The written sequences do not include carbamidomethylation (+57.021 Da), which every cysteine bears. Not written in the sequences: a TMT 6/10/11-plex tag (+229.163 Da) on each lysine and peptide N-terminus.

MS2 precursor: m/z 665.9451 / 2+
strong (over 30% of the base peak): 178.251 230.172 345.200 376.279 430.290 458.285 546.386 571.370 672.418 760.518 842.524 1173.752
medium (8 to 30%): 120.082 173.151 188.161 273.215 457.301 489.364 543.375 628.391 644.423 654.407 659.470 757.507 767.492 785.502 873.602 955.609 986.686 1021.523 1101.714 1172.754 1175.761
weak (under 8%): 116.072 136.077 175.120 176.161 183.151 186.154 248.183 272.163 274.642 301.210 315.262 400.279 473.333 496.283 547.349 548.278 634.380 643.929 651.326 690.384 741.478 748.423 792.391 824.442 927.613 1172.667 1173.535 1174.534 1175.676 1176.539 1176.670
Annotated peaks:
- y1, 376.279
- y2, 489.364
- y3, 546.386
- y4, 659.470
- y5, 760.518
- y6, 873.602
- y7, 986.686
- b1, 345.200
- b2, 458.285
- b3, 571.370
- b4, 672.418
- b5, 785.502
- b6, 842.524
- b7, 955.609
- b4-H2O, 654.407
- b5-H2O, 767.492
- a2, 430.290
- a3, 543.375
- a4, 644.423
- a5, 757.507
- a7, 927.613
- internal-TLG, 272.163
- intact tag, 230.172
Ranking:
* DILTLGIK: 99%
PTMs: only the fixed ones; Elemental formula: C56[13C]8H113N11[15N]2O16; Error: +8.9 ppm; Cleavages seen: 7 of 7; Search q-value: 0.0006; Protein's organism: Desulfitobacterium hafniense; Precursor neutral mass: 1329.876 Da; Residues the ladder does not order: none

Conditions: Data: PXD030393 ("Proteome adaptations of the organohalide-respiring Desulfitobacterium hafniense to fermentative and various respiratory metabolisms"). This one is from Desulfitobacterium hafniense DCB-2. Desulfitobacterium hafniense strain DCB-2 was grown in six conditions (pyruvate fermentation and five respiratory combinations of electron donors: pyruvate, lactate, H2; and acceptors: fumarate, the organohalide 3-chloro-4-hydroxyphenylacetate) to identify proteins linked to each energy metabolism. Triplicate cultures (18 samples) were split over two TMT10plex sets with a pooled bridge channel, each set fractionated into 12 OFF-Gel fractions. Sample conditions: strain: DCB-2; material: cells; extract: OFF-Gel peptide fraction; fraction: 07. The digesting enzyme was trypsin. Measured on Orbitrap Fusion Lumos (HCD).